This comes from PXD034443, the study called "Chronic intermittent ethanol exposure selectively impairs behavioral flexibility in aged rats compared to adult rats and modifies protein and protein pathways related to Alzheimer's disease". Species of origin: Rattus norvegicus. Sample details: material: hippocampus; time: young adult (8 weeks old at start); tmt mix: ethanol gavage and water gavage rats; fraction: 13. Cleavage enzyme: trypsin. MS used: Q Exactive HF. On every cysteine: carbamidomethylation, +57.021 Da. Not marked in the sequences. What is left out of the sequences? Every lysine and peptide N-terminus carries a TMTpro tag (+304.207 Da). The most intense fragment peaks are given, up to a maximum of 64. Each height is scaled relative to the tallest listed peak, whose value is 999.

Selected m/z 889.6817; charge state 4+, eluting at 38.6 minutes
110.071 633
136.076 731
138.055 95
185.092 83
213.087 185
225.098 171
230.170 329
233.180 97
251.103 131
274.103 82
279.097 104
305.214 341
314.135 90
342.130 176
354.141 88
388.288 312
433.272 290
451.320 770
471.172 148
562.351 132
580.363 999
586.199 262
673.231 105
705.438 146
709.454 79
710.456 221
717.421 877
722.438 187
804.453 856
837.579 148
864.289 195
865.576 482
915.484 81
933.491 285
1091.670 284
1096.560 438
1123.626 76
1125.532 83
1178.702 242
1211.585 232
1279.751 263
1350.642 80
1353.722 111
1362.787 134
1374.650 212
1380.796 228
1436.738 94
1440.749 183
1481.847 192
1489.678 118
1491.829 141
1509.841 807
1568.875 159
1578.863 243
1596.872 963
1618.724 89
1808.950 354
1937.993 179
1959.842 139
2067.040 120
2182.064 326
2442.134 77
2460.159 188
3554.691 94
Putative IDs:
#1 QKPESTTESPDEEDYDYESHEK | near certain
Modified residues: only the fixed ones | Matched intensity: 85% | Backbone bonds with an ion: 19 of 21 | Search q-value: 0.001 | Protein: Microtubule-associated protein 1B (Map1b, P15205) | Protein positions: 1866-1887 | Protein's organism: Rattus norvegicus | Observed mass: 3554.698 Da | Residues the ladder does not order: P3-E4, P10-D11
Annotated peaks:
imm. H 110.071
imm. Y 136.076
internal SP 185.092
internal PD 213.087
internal SH 225.098
internal DY-CO 251.103
internal DY 279.097
cleaved tag 305.214
internal PES 314.135
internal PDE 342.130
internal ESH 354.141
b1 433.272
y1 451.320
internal PDEE 471.172
y2-H2O 562.351
y2 580.363
internal PDEED 586.199
y3 717.421
y4 804.453
a2 837.579
b2 865.576
y5-H2O 915.484
y5 933.491
b4 1091.670
y6 1096.560
b5 1178.702
y7 1211.585
b6 1279.751
b7-H2O 1362.787
y8 1374.650
b7 1380.796
a8 1481.847
y9 1489.678
b8-H2O 1491.829
b8 1509.841
a9 1568.875
b9-H2O 1578.863
b9 1596.872
y10 1618.724
b11 1808.950
b12 1937.993
y13 1959.842
b13 2067.040
b14 2182.064
b16-H2O 2442.134
b16 2460.159